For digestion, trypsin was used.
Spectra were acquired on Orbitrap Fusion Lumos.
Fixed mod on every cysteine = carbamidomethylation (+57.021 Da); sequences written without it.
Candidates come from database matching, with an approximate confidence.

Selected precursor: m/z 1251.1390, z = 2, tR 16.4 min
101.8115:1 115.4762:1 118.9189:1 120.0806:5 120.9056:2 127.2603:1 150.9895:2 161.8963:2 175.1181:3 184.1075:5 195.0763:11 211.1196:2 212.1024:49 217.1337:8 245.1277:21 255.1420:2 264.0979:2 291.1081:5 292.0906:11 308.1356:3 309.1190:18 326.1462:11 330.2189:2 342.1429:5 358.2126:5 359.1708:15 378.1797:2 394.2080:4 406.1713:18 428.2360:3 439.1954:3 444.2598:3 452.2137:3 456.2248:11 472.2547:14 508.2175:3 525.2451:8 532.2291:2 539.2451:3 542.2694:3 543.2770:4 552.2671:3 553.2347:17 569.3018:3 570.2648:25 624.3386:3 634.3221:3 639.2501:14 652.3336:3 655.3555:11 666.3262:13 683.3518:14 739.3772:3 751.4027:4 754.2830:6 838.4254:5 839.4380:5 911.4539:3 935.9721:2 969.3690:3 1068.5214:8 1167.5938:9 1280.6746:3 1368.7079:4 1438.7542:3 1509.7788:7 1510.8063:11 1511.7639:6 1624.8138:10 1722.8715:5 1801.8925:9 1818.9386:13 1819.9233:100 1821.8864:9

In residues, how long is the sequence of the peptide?
Number of residues: 23.

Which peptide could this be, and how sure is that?
NPNPFIPPDAASIVTEVNFTTTR
Chance of being right: 0.99

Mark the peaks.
[(212.10, "b2"), (570.26, "b5"), (245.13, "internal-PF"), (309.12, "b3-NH3"), (406.17, "b4-NH3"), (553.23, "b5-NH3"), (359.17, "internal-NPF"), (683.35, "b6"), (472.25, "internal-NPFI"), (1818.94, "y17"), (666.33, "b6-NH3"), (326.15, "b3"), (456.22, "internal-PNPF"), (655.36, "a6"), (195.08, "b2-NH3"), (1624.81, "y15"), (1167.59, "y10"), (1801.89, "y17-NH3"), (217.13, "internal-PF-CO"), (1068.52, "y9"), (1509.78, "y14"), (358.21, "internal-PFI"), (120.08, "imm. F"), (838.43, "y7"), (184.11, "a2"), (452.21, "internal-PPDAA"), (1280.67, "y11"), (542.27, "a5"), (739.38, "y6"), (175.12, "y1"), (308.14, "b3-H2O"), (1438.75, "y13"), (539.25, "internal-PPDAAS"), (552.27, "b5-H2O")]

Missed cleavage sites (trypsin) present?
No site was missed.

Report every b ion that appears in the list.
b2, b3, b5 and b6.

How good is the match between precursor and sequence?
Using the theoretical m/z of 1251.1372, one obtains an error of +1.5 ppm.